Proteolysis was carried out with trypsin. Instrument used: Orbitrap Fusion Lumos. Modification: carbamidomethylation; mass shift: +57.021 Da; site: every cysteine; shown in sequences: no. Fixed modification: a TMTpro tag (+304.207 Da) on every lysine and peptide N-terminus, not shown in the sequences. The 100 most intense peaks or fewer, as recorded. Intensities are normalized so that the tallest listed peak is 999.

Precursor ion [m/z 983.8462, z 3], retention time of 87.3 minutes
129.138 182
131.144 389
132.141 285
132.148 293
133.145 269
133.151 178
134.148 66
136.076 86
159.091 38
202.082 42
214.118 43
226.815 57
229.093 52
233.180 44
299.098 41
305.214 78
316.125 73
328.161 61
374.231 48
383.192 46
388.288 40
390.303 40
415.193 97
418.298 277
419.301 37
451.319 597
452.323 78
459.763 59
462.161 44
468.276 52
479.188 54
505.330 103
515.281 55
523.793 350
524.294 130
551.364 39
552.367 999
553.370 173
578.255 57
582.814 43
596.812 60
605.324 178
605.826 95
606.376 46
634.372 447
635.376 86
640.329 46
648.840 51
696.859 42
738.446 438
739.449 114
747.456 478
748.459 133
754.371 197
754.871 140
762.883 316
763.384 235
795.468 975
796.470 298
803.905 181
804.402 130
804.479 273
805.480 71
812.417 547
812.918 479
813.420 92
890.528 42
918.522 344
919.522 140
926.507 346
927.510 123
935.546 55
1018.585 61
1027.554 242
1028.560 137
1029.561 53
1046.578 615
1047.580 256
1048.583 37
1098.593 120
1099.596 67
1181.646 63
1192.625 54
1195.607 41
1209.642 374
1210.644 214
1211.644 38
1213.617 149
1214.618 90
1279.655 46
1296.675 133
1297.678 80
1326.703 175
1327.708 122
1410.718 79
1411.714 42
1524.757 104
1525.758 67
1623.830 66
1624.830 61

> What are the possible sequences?
LSELGNQYSNNVLDATMGWTK (very high, 99%)

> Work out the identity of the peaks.
ion	m/z
tag reporter	129.14
tag reporter	131.14
tag reporter	132.14
tag reporter	132.15
tag reporter	133.15
tag reporter	133.15
tag reporter	134.15
imm. Y	136.08
imm. W	159.09
int(SN)	202.08
int(NV)	214.12
int(NN)	229.09
whole tag	305.21
int(SNN)	316.13
int(NNV)	328.16
a1	390.30
int(SNNV)	415.19
b1	418.30
b1 isotope	419.30
y1	451.32
y1 isotope	452.32
int(YSNN)	479.19
b2	505.33
y2	552.37
y2 isotope	553.37
a3	606.38
b3	634.37
b3 isotope	635.38
y3	738.45
y3 isotope	739.45
b4	747.46
b4 isotope	748.46
y4	795.47
y4 isotope	796.47
b5	804.48
b5 isotope	805.48
a6	890.53
b6	918.52
b6 isotope	919.52
y5	926.51
y5 isotope	927.51
a7	1018.59
y6	1027.55
y6 isotope	1028.56
y6 2nd isotope	1029.56
b7	1046.58
b7 isotope	1047.58
b7 2nd isotope	1048.58
y7	1098.59
y7 isotope	1099.60
a8	1181.65
b8-NH3	1192.63
y8-H2O	1195.61
b8	1209.64
b8 isotope	1210.64
b8 2nd isotope	1211.64
y8	1213.62
y8 isotope	1214.62
b9-NH3	1279.66
b9	1296.68
b9 isotope	1297.68
y9	1326.70
y9 isotope	1327.71
b10	1410.72
b10 isotope	1411.71
b11	1524.76
b11 isotope	1525.76
b12	1623.83
b12 isotope	1624.83

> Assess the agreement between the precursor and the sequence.
The expected m/z is 983.8472, making the error -1.1 ppm.

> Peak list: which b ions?
b1, b2, b3, b4, b5, b6, b7, b8, b9, b10, b11 and b12.

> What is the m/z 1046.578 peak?
The ion observed at m/z 1046.578 is b7. It represents the first 7 residues (LSELGNQ), charge 1+.

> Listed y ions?
y1, y2, y3, y4, y5, y6, y7, y8 and y9.